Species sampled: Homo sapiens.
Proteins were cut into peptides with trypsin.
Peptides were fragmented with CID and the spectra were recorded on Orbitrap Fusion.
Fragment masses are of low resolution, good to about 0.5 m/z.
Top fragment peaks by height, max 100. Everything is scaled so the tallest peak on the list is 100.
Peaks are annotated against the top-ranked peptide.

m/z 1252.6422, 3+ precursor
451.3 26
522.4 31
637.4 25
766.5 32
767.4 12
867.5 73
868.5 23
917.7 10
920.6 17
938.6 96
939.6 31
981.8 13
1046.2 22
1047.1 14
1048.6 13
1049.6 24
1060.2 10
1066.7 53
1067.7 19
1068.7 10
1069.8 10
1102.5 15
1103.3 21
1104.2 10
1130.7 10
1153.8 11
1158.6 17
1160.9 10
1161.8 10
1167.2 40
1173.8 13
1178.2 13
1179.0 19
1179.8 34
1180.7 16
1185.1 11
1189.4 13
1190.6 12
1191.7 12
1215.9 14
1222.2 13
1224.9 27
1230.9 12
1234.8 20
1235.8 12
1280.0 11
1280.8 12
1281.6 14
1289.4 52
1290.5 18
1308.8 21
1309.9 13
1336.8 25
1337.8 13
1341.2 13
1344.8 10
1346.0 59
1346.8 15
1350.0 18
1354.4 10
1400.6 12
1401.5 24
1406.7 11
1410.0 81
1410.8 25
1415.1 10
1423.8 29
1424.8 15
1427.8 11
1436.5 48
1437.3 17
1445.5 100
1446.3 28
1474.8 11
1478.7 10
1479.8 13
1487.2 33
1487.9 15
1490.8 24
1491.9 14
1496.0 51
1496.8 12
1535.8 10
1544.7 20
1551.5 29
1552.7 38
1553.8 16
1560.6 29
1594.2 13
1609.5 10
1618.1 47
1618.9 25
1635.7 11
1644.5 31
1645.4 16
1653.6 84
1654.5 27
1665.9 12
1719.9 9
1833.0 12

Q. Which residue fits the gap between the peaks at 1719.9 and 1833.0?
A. Difference 113.1, in line with leucine or isoleucine (L/I) (residue mass 113.1).

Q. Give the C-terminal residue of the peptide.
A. K = lysine.

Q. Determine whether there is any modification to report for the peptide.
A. Modified: yes (a TMTpro tag on K10 and a TMTpro tag on K27).

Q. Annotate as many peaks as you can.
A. {"451.3": "y1", "522.4": "y2", "637.4": "y3", "766.5": "y4", "867.5": "y5", "938.6": "y6", "1066.7": "y7", "1179.8": "y8", "1308.8": "y9", "1423.8": "y10", "1552.7": "y11", "1665.9": "y12", "1350.0": "y18++", "1479.8": "y20++", "1544.7": "y21++", "1490.8": "b10", "1719.9": "b12", "1833.0": "b13", "981.8": "b14++", "1046.2": "b15++", "1167.2": "b17++", "1224.9": "b18++", "1289.4": "b19++", "1346.0": "b20++", "1410.0": "b21++", "1445.5": "b22++", "1496.0": "b23++", "1560.6": "b24++", "1618.1": "b25++", "1653.6": "b26++", "920.6": "y6-H2O", "1048.6": "y7-H2O", "1049.6": "y7-NH3", "1215.9": "b18-H2O++", "1336.8": "b20-H2O++", "1436.5": "b22-H2O++", "1644.5": "b26-H2O++", "767.4": "y4 M+1", "868.5": "y5 M+1", "939.6": "y6 M+1", "1067.7": "y7 M+1", "1180.7": "y8 M+1", "1309.9": "y9 M+1", "1424.8": "y10 M+1", "1491.9": "b10 M+1", "1553.8": "y11 M+1"}

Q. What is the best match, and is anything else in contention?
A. ALEQQVEEMK(tmtpro)TQLEELEDELQATEDAK(tmtpro), 99%

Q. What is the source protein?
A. Myosin-9 (MYH9, P35579), residues 1529 to 1555.